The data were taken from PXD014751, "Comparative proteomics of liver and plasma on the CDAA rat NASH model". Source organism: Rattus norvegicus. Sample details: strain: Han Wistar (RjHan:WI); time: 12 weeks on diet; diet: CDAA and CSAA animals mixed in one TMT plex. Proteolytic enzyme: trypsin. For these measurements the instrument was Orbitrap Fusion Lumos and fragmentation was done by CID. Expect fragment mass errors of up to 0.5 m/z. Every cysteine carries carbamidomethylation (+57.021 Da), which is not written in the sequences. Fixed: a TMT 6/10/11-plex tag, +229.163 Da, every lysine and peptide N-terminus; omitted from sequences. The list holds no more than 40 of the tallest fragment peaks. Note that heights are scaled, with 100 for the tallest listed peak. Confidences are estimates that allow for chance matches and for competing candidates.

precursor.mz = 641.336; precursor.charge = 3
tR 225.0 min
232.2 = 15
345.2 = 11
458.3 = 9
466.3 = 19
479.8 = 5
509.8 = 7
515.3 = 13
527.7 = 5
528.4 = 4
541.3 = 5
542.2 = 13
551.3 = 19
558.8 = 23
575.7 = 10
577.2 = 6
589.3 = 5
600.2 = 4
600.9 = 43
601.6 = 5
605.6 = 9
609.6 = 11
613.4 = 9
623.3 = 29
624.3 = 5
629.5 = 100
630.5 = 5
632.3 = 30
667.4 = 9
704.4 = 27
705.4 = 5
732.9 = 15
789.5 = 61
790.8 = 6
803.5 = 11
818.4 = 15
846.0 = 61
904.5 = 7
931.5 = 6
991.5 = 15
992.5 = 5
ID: VDEMNISTVDMILGR
Est. probability: 0.99
Mods: only the fixed ones; Calculated mass: 1920.9852 Da; Intensity explained: 56%; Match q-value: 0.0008; Measured neutral mass: 1920.986 Da; Residues the ladder does not order: V1-N5, V9-D10, G14-R15
Labelled peaks: 232.2 = y2, 345.2 = y3, 458.3 = y4, 589.3 = y5, 803.5 = y7, 904.5 = y8, 991.5 = y9, 818.4 = b5, 931.5 = b6, 466.3 = b6(2+), 509.8 = b7(2+), 667.4 = b10(2+), 732.9 = b11(2+), 789.5 = b12(2+), 846.0 = b13(2+), 551.3 = b8-H2O(2+), 600.9 = b9-H2O(2+) or y11-H2O(2+), 609.6 = y11(2+) or b9(2+), 704.4 = y6 or b4, 992.5 = y9 M+1